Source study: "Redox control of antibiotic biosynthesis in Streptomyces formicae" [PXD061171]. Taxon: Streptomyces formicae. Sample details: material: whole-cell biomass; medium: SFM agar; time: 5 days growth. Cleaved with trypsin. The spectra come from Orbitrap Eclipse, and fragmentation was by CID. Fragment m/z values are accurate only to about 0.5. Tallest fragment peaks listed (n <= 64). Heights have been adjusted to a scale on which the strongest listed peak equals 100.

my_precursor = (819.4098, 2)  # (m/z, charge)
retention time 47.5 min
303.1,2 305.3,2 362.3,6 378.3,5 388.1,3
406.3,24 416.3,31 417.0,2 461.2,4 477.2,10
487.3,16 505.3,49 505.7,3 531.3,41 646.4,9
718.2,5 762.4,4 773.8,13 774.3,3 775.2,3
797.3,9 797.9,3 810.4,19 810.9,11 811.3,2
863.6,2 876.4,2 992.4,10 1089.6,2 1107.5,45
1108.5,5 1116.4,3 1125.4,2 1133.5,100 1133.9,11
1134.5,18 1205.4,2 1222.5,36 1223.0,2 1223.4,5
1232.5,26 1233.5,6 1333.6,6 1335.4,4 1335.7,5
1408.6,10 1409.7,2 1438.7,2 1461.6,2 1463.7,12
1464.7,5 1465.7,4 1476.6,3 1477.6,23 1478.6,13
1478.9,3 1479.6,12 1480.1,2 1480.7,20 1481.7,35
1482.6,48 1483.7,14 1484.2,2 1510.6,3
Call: [+304.2071]-TVPC[+57.0215]TEDDLQR
Confidence: high
Competing matches: none in contention
Calculated mass: 1636.8051 Da; Precursor error: -0.0 ppm; Explained intensity: 60%; Cleavages seen: 9 of 10; Protein match: Secreted protein (KY5_7565, A0A291QM91); Organism: Streptomyces formicae; Residues whose order the peaks leave open: P3-C4
Peak identities: 303.1 is y2 | 378.3 is a1 | 388.1 is y6^2 | 406.3 is b1 | 416.3 is y3 | 477.2 is a2 | 487.3 is b2-18 | 505.3 is b2 | 531.3 is y4 | 646.4 is y5 | 762.4 is b4 | 775.2 is y6 | 810.4 is p-18^2 | 876.4 is y7 | 992.4 is b6 | 1107.5 is b7 | 1108.5 is b7 isotope | 1116.4 is y9-17 | 1133.5 is y9 | 1222.5 is b8 | 1232.5 is y10 | 1233.5 is y10 isotope | 1335.7 is b9 | 1463.7 is b10 | 1464.7 is b10 isotope